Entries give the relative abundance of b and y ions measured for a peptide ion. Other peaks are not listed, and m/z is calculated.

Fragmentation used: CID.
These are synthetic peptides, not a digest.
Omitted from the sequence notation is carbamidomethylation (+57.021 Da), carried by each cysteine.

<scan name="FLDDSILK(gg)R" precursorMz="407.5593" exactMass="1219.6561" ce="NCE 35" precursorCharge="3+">
<peaks>
<pt moz="175.119" relInt="0.060" label="y1"/>
<pt moz="209.132" relInt="0.040" label="y2^2"/>
<pt moz="261.160" relInt="0.240" label="b2"/>
<pt moz="265.674" relInt="0.550" label="y3^2"/>
<pt moz="322.216" relInt="0.100" label="y4^2"/>
<pt moz="365.732" relInt="0.080" label="y5^2"/>
<pt moz="376.187" relInt="0.060" label="b3"/>
<pt moz="417.257" relInt="0.710" label="y2"/>
<pt moz="423.246" relInt="0.060" label="y6^2"/>
<pt moz="480.759" relInt="0.820" label="y7^2"/>
<pt moz="491.214" relInt="0.070" label="b4"/>
<pt moz="530.341" relInt="1.000" label="y3"/>
<pt moz="537.301" relInt="0.140" label="y8^2"/>
<pt moz="578.246" relInt="0.390" label="b5"/>
<pt moz="643.425" relInt="0.030" label="y4"/>
<pt moz="691.330" relInt="0.230" label="b6"/>
<pt moz="730.457" relInt="0.020" label="y5"/>
</peaks>
</scan>

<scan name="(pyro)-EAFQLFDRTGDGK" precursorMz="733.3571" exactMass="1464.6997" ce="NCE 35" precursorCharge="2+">
<peaks>
<pt moz="319.161" relInt="0.030" label="y3"/>
<pt moz="330.145" relInt="0.160" label="b3"/>
<pt moz="374.683" relInt="0.010" label="y7^2"/>
<pt moz="376.183" relInt="0.060" label="y4"/>
<pt moz="448.217" relInt="0.020" label="y8^2"/>
<pt moz="458.203" relInt="0.460" label="b4"/>
<pt moz="477.230" relInt="0.120" label="y5"/>
<pt moz="495.246" relInt="0.020" label="b8^2"/>
<pt moz="504.759" relInt="0.090" label="y9^2"/>
<pt moz="545.769" relInt="0.060" label="b9^2"/>
<pt moz="568.788" relInt="0.120" label="y10^2"/>
<pt moz="571.287" relInt="0.460" label="b5"/>
<pt moz="631.794" relInt="0.010" label="b11^2"/>
<pt moz="633.331" relInt="0.800" label="y6"/>
<pt moz="642.323" relInt="0.170" label="y11^2"/>
<pt moz="660.304" relInt="0.030" label="b12^2"/>
<pt moz="677.841" relInt="0.030" label="y12^2"/>
<pt moz="718.356" relInt="0.060" label="b6"/>
<pt moz="748.358" relInt="0.340" label="y7"/>
<pt moz="833.383" relInt="0.030" label="b7"/>
<pt moz="895.427" relInt="0.710" label="y8"/>
<pt moz="989.484" relInt="0.140" label="b8"/>
<pt moz="1008.511" relInt="0.330" label="y9"/>
<pt moz="1090.532" relInt="0.090" label="b9"/>
<pt moz="1136.569" relInt="0.010" label="y10"/>
<pt moz="1147.553" relInt="0.070" label="b10"/>
<pt moz="1262.580" relInt="1.000" label="b11"/>
<pt moz="1319.601" relInt="0.120" label="b12"/>
</peaks>
</scan>

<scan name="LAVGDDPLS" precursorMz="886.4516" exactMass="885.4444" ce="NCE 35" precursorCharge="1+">
<peaks>
<pt moz="284.197" relInt="0.010" label="b3"/>
<pt moz="316.187" relInt="0.100" label="y3"/>
<pt moz="431.214" relInt="0.070" label="y4"/>
<pt moz="456.245" relInt="0.030" label="b5"/>
<pt moz="571.272" relInt="0.510" label="b6"/>
<pt moz="603.262" relInt="0.140" label="y6"/>
<pt moz="668.325" relInt="0.060" label="b7"/>
<pt moz="702.330" relInt="1.000" label="y7"/>
<pt moz="773.368" relInt="0.040" label="y8"/>
<pt moz="781.409" relInt="0.880" label="b8"/>
</peaks>
</scan>

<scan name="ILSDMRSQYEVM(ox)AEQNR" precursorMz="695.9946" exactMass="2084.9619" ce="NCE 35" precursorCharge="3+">
<peaks>
<pt moz="227.175" relInt="0.050" label="b2"/>
<pt moz="289.162" relInt="0.020" label="y2"/>
<pt moz="382.671" relInt="0.030" label="y6^2"/>
<pt moz="417.220" relInt="0.080" label="y3"/>
<pt moz="429.234" relInt="0.020" label="b4"/>
<pt moz="432.206" relInt="0.050" label="y7^2"/>
<pt moz="466.237" relInt="0.010" label="b8^2"/>
<pt moz="546.263" relInt="0.160" label="y4"/>
<pt moz="547.769" relInt="0.080" label="b9^2"/>
<pt moz="578.259" relInt="0.030" label="y9^2"/>
<pt moz="612.290" relInt="0.140" label="b10^2"/>
<pt moz="617.300" relInt="0.220" label="y5"/>
<pt moz="642.288" relInt="0.010" label="y10^2"/>
<pt moz="661.824" relInt="0.080" label="b11^2"/>
<pt moz="685.804" relInt="0.030" label="y11^2"/>
<pt moz="716.376" relInt="0.020" label="b6"/>
<pt moz="735.342" relInt="0.090" label="b12^2"/>
<pt moz="764.336" relInt="0.180" label="y6"/>
<pt moz="770.860" relInt="0.130" label="b13^2"/>
<pt moz="829.375" relInt="0.080" label="y13^2"/>
<pt moz="835.382" relInt="0.080" label="b14^2"/>
<pt moz="863.404" relInt="0.080" label="y7"/>
<pt moz="886.888" relInt="0.050" label="y14^2"/>
<pt moz="899.411" relInt="0.080" label="b15^2"/>
<pt moz="930.404" relInt="1.000" label="y15^2"/>
<pt moz="931.467" relInt="0.240" label="b8"/>
<pt moz="956.432" relInt="0.010" label="b16^2"/>
<pt moz="986.946" relInt="0.080" label="y16^2"/>
<pt moz="992.447" relInt="0.030" label="y8"/>
<pt moz="1094.530" relInt="0.020" label="b9"/>
<pt moz="1223.573" relInt="0.040" label="b10"/>
<pt moz="1322.641" relInt="0.020" label="b11"/>
</peaks>
</scan>

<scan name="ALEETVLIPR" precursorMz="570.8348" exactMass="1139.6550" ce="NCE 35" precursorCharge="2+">
<peaks>
<pt moz="175.119" relInt="0.050" label="y1"/>
<pt moz="185.128" relInt="0.050" label="b2"/>
<pt moz="272.172" relInt="1.000" label="y2"/>
<pt moz="314.171" relInt="0.050" label="b3"/>
<pt moz="385.256" relInt="0.980" label="y3"/>
<pt moz="443.214" relInt="0.100" label="b4"/>
<pt moz="478.774" relInt="0.200" label="y8^2"/>
<pt moz="498.340" relInt="0.910" label="y4"/>
<pt moz="535.316" relInt="0.020" label="y9^2"/>
<pt moz="544.261" relInt="0.150" label="b5"/>
<pt moz="597.408" relInt="0.280" label="y5"/>
<pt moz="643.330" relInt="0.430" label="b6"/>
<pt moz="698.456" relInt="0.240" label="y6"/>
<pt moz="756.414" relInt="0.760" label="b7"/>
<pt moz="827.499" relInt="0.200" label="y7"/>
<pt moz="869.498" relInt="0.890" label="b8"/>
<pt moz="956.541" relInt="0.200" label="y8"/>
<pt moz="966.551" relInt="0.010" label="b9"/>
</peaks>
</scan>

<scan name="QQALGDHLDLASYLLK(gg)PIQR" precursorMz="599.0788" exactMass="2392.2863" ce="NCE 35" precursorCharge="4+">
<peaks>
<pt moz="257.124" relInt="0.070" label="b2"/>
<pt moz="303.178" relInt="0.020" label="y2"/>
<pt moz="378.230" relInt="0.120" label="y5^2"/>
<pt moz="416.262" relInt="0.020" label="y3"/>
<pt moz="434.772" relInt="0.110" label="y6^2"/>
<pt moz="472.617" relInt="0.020" label="y11^3"/>
<pt moz="491.314" relInt="0.070" label="y7^2"/>
<pt moz="513.314" relInt="0.680" label="y4"/>
<pt moz="572.846" relInt="0.080" label="y8^2"/>
<pt moz="581.796" relInt="0.060" label="b11^2"/>
<pt moz="613.294" relInt="0.010" label="b6"/>
<pt moz="616.362" relInt="0.090" label="y9^2"/>
<pt moz="625.312" relInt="0.030" label="b12^2"/>
<pt moz="627.667" relInt="0.030" label="b16^3"/>
<pt moz="632.683" relInt="0.060" label="y15^3"/>
<pt moz="651.880" relInt="1.000" label="y10^2"/>
<pt moz="689.385" relInt="0.460" label="y17^3"/>
<pt moz="697.713" relInt="0.220" label="b18^3"/>
<pt moz="706.844" relInt="0.060" label="b13^2"/>
<pt moz="708.422" relInt="0.020" label="y11^2"/>
<pt moz="713.064" relInt="0.190" label="y18^3"/>
<pt moz="740.399" relInt="0.040" label="b19^3"/>
<pt moz="750.353" relInt="0.020" label="b7"/>
<pt moz="755.452" relInt="0.260" label="y5"/>
<pt moz="763.386" relInt="0.080" label="b14^2"/>
<pt moz="765.936" relInt="0.030" label="y12^2"/>
<pt moz="819.928" relInt="0.080" label="b15^2"/>
<pt moz="822.478" relInt="0.020" label="y13^2"/>
<pt moz="868.536" relInt="0.070" label="y6"/>
<pt moz="940.997" relInt="0.010" label="b16^2"/>
<pt moz="981.620" relInt="0.010" label="y7"/>
</peaks>
</scan>

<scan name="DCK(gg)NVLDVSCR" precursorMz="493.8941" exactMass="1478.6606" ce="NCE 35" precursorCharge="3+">
<peaks>
<pt moz="175.119" relInt="0.010" label="y1"/>
<pt moz="259.605" relInt="0.010" label="b3^2"/>
<pt moz="261.129" relInt="0.050" label="y4^2"/>
<pt moz="276.065" relInt="0.060" label="b2"/>
<pt moz="318.642" relInt="0.050" label="y5^2"/>
<pt moz="335.150" relInt="0.080" label="y2"/>
<pt moz="366.161" relInt="0.150" label="b5^2"/>
<pt moz="375.184" relInt="0.130" label="y6^2"/>
<pt moz="422.182" relInt="1.000" label="y3"/>
<pt moz="424.718" relInt="0.030" label="y7^2"/>
<pt moz="480.216" relInt="0.250" label="b7^2"/>
<pt moz="481.740" relInt="0.150" label="y8^2"/>
<pt moz="518.203" relInt="0.060" label="b3"/>
<pt moz="521.250" relInt="0.290" label="y4"/>
<pt moz="529.750" relInt="0.260" label="b8^2"/>
<pt moz="573.266" relInt="0.050" label="b9^2"/>
<pt moz="602.809" relInt="0.190" label="y9^2"/>
<pt moz="632.246" relInt="0.170" label="b4"/>
<pt moz="636.277" relInt="0.920" label="y5"/>
<pt moz="653.282" relInt="0.010" label="b10^2"/>
<pt moz="682.824" relInt="0.020" label="y10^2"/>
<pt moz="731.314" relInt="0.170" label="b5"/>
<pt moz="749.361" relInt="0.080" label="y6"/>
<pt moz="844.398" relInt="0.050" label="b6"/>
<pt moz="959.425" relInt="0.030" label="b7"/>
</peaks>
</scan>

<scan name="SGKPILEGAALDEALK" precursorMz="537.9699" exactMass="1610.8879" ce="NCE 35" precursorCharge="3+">
<peaks>
<pt moz="260.197" relInt="0.080" label="y2"/>
<pt moz="273.156" relInt="0.110" label="b3"/>
<pt moz="298.692" relInt="0.020" label="b6^2"/>
<pt moz="331.234" relInt="0.030" label="y3"/>
<pt moz="344.697" relInt="0.120" label="y6^2"/>
<pt moz="363.213" relInt="0.120" label="b7^2"/>
<pt moz="380.216" relInt="0.160" label="y7^2"/>
<pt moz="391.724" relInt="0.180" label="b8^2"/>
<pt moz="415.735" relInt="0.090" label="y8^2"/>
<pt moz="427.243" relInt="0.780" label="b9^2"/>
<pt moz="444.245" relInt="0.240" label="y9^2"/>
<pt moz="460.277" relInt="0.080" label="y4"/>
<pt moz="462.761" relInt="0.640" label="b10^2"/>
<pt moz="483.293" relInt="0.060" label="b5"/>
<pt moz="508.767" relInt="0.120" label="y10^2"/>
<pt moz="519.303" relInt="0.660" label="b11^2"/>
<pt moz="575.304" relInt="0.820" label="y5"/>
<pt moz="576.817" relInt="0.280" label="b12^2"/>
<pt moz="596.377" relInt="0.170" label="b6"/>
<pt moz="641.338" relInt="0.050" label="b13^2"/>
<pt moz="670.377" relInt="0.030" label="y13^2"/>
<pt moz="676.856" relInt="0.240" label="b14^2"/>
<pt moz="688.388" relInt="1.000" label="y6"/>
<pt moz="725.419" relInt="0.240" label="b7"/>
<pt moz="733.398" relInt="0.630" label="b15^2"/>
<pt moz="734.424" relInt="0.130" label="y14^2"/>
<pt moz="759.425" relInt="0.620" label="y7"/>
<pt moz="782.441" relInt="0.130" label="b8"/>
<pt moz="830.462" relInt="0.050" label="y8"/>
<pt moz="853.478" relInt="0.140" label="b9"/>
<pt moz="887.483" relInt="0.130" label="y9"/>
<pt moz="924.515" relInt="0.100" label="b10"/>
</peaks>
</scan>

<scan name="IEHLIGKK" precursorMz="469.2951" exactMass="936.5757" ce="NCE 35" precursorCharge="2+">
<peaks>
<pt moz="147.113" relInt="0.090" label="y1"/>
<pt moz="223.160" relInt="0.050" label="y4^2"/>
<pt moz="243.134" relInt="0.230" label="b2"/>
<pt moz="247.142" relInt="0.030" label="b4^2"/>
<pt moz="275.208" relInt="0.020" label="y2"/>
<pt moz="332.229" relInt="0.150" label="y3"/>
<pt moz="348.232" relInt="1.000" label="y6^2"/>
<pt moz="380.193" relInt="0.230" label="b3"/>
<pt moz="396.242" relInt="0.130" label="b7^2"/>
<pt moz="412.753" relInt="0.530" label="y7^2"/>
<pt moz="445.313" relInt="0.290" label="y4"/>
<pt moz="493.277" relInt="0.190" label="b4"/>
<pt moz="558.397" relInt="0.260" label="y5"/>
<pt moz="606.361" relInt="0.300" label="b5"/>
<pt moz="663.382" relInt="0.060" label="b6"/>
<pt moz="695.456" relInt="0.640" label="y6"/>
<pt moz="791.477" relInt="0.220" label="b7"/>
<pt moz="824.499" relInt="0.070" label="y7"/>
</peaks>
</scan>

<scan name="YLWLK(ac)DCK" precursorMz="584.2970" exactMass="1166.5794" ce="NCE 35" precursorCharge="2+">
<peaks>
<pt moz="277.155" relInt="0.220" label="b2"/>
<pt moz="307.143" relInt="0.140" label="y2"/>
<pt moz="422.170" relInt="0.150" label="y3"/>
<pt moz="446.223" relInt="0.450" label="y6^2"/>
<pt moz="463.234" relInt="0.180" label="b3"/>
<pt moz="502.765" relInt="0.030" label="y7^2"/>
<pt moz="576.318" relInt="0.200" label="b4"/>
<pt moz="592.276" relInt="0.220" label="y4"/>
<pt moz="705.360" relInt="0.360" label="y5"/>
<pt moz="746.424" relInt="0.110" label="b5"/>
<pt moz="861.451" relInt="0.120" label="b6"/>
<pt moz="891.439" relInt="1.000" label="y6"/>
<pt moz="1004.523" relInt="0.030" label="y7"/>
<pt moz="1021.481" relInt="0.050" label="b7"/>
</peaks>
</scan>

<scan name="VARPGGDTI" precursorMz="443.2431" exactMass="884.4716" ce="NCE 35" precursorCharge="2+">
<peaks>
<pt moz="132.102" relInt="0.079" label="y1"/>
<pt moz="171.113" relInt="0.095" label="b2"/>
<pt moz="233.150" relInt="0.143" label="y2"/>
<pt moz="327.214" relInt="0.857" label="b3"/>
<pt moz="377.696" relInt="1.000" label="b8^2"/>
<pt moz="481.288" relInt="0.032" label="b5"/>
<pt moz="538.310" relInt="0.048" label="b6"/>
<pt moz="559.272" relInt="0.746" label="y6"/>
<pt moz="653.337" relInt="0.270" label="b7"/>
<pt moz="715.373" relInt="0.317" label="y7"/>
<pt moz="754.384" relInt="0.683" label="b8"/>
<pt moz="786.410" relInt="0.079" label="y8"/>
</peaks>
</scan>

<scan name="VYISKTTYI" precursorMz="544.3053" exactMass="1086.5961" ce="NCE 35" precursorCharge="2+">
<peaks>
<pt moz="263.139" relInt="0.480" label="b2"/>
<pt moz="295.165" relInt="0.060" label="y2"/>
<pt moz="376.223" relInt="0.110" label="b3"/>
<pt moz="413.239" relInt="0.050" label="y7^2"/>
<pt moz="463.255" relInt="0.040" label="b4"/>
<pt moz="478.758" relInt="0.080" label="b8^2"/>
<pt moz="494.771" relInt="0.040" label="y8^2"/>
<pt moz="497.261" relInt="0.030" label="y4"/>
<pt moz="591.350" relInt="0.030" label="b5"/>
<pt moz="625.356" relInt="0.080" label="y5"/>
<pt moz="692.398" relInt="0.020" label="b6"/>
<pt moz="712.388" relInt="0.450" label="y6"/>
<pt moz="793.445" relInt="0.060" label="b7"/>
<pt moz="825.472" relInt="1.000" label="y7"/>
<pt moz="956.509" relInt="0.130" label="b8"/>
<pt moz="988.535" relInt="0.040" label="y8"/>
</peaks>
</scan>

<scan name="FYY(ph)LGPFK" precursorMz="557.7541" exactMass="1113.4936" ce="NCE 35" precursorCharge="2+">
<peaks>
<pt moz="224.631" relInt="0.020" label="y4^2"/>
<pt moz="281.173" relInt="0.010" label="y5^2"/>
<pt moz="294.181" relInt="0.020" label="y2"/>
<pt moz="311.139" relInt="0.200" label="b2"/>
<pt moz="391.234" relInt="0.140" label="y3"/>
<pt moz="448.255" relInt="0.250" label="y4"/>
<pt moz="484.220" relInt="0.110" label="y7^2"/>
<pt moz="667.253" relInt="0.090" label="b4"/>
<pt moz="724.274" relInt="0.100" label="b5"/>
<pt moz="804.369" relInt="1.000" label="y6"/>
<pt moz="821.327" relInt="0.010" label="b6"/>
<pt moz="967.432" relInt="0.190" label="y7"/>
<pt moz="968.395" relInt="0.100" label="b7"/>
</peaks>
</scan>

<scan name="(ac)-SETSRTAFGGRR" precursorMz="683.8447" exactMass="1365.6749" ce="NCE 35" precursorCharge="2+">
<peaks>
<pt moz="460.762" relInt="0.020" label="y8^2"/>
<pt moz="504.278" relInt="0.020" label="y9^2"/>
<pt moz="554.802" relInt="0.320" label="y10^2"/>
<pt moz="592.331" relInt="0.020" label="y5"/>
<pt moz="596.789" relInt="0.520" label="b11^2"/>
<pt moz="603.273" relInt="0.110" label="b5"/>
<pt moz="619.323" relInt="0.050" label="y11^2"/>
<pt moz="663.369" relInt="0.520" label="y6"/>
<pt moz="704.321" relInt="0.050" label="b6"/>
<pt moz="764.416" relInt="0.050" label="y7"/>
<pt moz="775.358" relInt="0.030" label="b7"/>
<pt moz="922.427" relInt="0.050" label="b8"/>
<pt moz="979.448" relInt="0.030" label="b9"/>
<pt moz="1036.469" relInt="0.090" label="b10"/>
<pt moz="1192.571" relInt="1.000" label="b11"/>
</peaks>
</scan>